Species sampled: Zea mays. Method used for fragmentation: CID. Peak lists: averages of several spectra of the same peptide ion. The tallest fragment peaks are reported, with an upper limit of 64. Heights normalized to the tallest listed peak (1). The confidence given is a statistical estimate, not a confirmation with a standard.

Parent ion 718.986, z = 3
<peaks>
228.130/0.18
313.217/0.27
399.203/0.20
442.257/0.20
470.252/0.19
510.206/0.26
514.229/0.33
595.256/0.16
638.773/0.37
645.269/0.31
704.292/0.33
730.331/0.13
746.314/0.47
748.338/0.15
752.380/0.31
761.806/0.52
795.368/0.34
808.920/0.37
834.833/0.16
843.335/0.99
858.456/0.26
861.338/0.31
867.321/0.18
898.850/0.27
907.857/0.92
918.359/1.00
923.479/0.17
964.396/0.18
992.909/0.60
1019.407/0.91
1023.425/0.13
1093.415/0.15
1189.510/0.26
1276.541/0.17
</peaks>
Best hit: GLGLEYDMSGLTGDTMDSHR
Confidence in the match: 0.99
Close rivals: n/a
PTMs: none
Chemical formula: C88H139N25O34S2
Backbone bonds with an ion: 16 of 19
Residues whose order the peaks leave open: G1-L2, S18-R20
Annotated peaks: y3 +SHR (399.203); y4 +D (514.229); y5 +M (645.269); y6 +T (746.314); y7 +D (861.338); y8 +G (918.359); y9 +T (1019.407); y9²⁺ (510.206); y11 +GL (1189.510); y11²⁺ (595.256); y12 +S (1276.541); y12²⁺ (638.773); y13²⁺ +M (704.292); y14²⁺ +D (761.806); y15²⁺ +Y (843.335); y16²⁺ +E (907.857); y17²⁺ +L (964.396); y18²⁺ +G (992.909); b3 +GLG (228.130); b5 +LE (470.252); b7 +YD (748.338); b10 +MSG (1023.425); y16-H2O²⁺ (898.850); b7-H2O (730.331); a5 (442.257)